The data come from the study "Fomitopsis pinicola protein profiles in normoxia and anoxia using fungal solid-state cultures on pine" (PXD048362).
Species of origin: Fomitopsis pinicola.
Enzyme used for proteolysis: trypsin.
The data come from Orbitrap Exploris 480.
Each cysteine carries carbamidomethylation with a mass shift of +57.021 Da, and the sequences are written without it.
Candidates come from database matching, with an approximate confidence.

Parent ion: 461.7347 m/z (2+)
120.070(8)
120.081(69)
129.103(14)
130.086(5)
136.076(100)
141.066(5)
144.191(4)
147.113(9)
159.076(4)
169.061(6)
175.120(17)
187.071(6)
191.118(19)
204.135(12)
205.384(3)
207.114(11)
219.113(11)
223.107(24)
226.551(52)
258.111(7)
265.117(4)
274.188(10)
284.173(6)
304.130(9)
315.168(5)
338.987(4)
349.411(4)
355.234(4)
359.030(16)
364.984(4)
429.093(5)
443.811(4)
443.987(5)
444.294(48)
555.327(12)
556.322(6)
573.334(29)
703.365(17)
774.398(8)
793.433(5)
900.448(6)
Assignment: EGYEGLVR (confidence 99%)
Theoretical neutral mass: 921.4556 Da; Intensity explained: 39%; Observed mass: 921.455 Da; Stretches of unproven order: E1-G2, G5-L6
Peak identities: immonium Y (136.08), a2 (159.08), b2-H2O (169.06), y1 (175.12), b2 (187.07), y2 (274.19), y4 (444.29), y5-H2O (555.33), y5 (573.33)